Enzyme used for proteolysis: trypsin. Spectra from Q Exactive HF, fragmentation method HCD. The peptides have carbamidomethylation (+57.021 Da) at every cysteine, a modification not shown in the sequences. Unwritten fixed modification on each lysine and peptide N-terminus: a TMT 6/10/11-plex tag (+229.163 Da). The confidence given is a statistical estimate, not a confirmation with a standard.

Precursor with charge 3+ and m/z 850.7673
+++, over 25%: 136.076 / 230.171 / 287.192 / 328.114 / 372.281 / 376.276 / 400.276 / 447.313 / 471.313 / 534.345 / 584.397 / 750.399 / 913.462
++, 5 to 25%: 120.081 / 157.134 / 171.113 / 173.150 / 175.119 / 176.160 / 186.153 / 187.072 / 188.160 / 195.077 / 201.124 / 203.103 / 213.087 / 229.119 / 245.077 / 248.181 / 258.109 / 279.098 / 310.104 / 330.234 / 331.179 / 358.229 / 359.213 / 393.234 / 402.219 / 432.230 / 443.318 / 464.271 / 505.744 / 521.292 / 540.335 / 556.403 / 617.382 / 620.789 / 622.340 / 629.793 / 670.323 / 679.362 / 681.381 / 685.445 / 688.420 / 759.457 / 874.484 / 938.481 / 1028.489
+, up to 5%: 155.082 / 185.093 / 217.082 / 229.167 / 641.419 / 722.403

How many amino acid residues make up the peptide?
Peptide length = 21 residues.

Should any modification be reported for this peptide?
Yes. To report: oxidation on M18.

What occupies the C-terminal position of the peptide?
Lysine [K].

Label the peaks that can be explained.
376.276,y1
447.313,y2
534.345,y3
681.381,y4
938.481,y7
393.234,b1
464.271,b2
521.292,b3
622.340,b4
679.362,b5
750.399,b6
913.462,b7
1028.489,b8
617.382,y4-CH4SO
688.420,y5-CH4SO
759.457,y6-CH4SO
874.484,y7-CH4SO
722.403,a6
258.109,internal-DAA
136.076,Imm-Y
230.171,cleaved tag

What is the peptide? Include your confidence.
YAGTGAYDETVAAIDAAM(+15.99)SAK (firm)

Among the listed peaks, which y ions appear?
y1, y2, y3, y4 and y7.

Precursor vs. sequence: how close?
Calculated m/z 850.7648 implies an error of +3.0 ppm.

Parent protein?
Uncharacterized protein (EMIHUDRAFT_432160, R1EJE6), residues 154 to 174.

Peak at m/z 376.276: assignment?
The m/z 376.276 peak is y1, meaning the last residue (K), charge 1+.